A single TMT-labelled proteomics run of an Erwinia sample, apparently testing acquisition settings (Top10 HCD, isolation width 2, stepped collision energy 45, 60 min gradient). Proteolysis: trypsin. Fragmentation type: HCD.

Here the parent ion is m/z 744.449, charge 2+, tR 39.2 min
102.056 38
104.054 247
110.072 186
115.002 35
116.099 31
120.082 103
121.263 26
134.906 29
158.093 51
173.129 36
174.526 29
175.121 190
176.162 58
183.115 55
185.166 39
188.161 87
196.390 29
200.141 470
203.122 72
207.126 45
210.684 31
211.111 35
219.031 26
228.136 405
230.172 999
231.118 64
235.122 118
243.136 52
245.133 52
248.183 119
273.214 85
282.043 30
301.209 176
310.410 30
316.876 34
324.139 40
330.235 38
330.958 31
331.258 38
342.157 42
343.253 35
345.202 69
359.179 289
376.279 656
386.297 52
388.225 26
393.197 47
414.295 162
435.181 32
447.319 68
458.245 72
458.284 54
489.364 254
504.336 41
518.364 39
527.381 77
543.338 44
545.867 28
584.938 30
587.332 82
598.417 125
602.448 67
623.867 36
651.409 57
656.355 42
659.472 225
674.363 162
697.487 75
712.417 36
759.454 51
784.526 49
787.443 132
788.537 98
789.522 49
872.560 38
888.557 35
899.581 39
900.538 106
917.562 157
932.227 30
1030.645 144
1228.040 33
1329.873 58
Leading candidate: NLMVLEEGIIK(tmt)
How sure: 99%
Explained intensity: 50% | Cleavages seen: 8 of 10 | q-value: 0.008 | Measured neutral mass: 1486.883 Da
Annotation: imm E at 102.056, imm M at 104.054, a(2)+ at 200.141, b(2)-NH3+ at 211.111, b(2)+ at 228.136, whole tag at 230.172, b(3)+ at 359.179, y(1)+ at 376.279, b(4)+ at 458.245, y(2)+ at 489.364, y(3)+ at 602.448, y(4)+ at 659.472, y(6)-NH3+ at 900.538, y(6)+ at 917.562, y(7)+ at 1030.645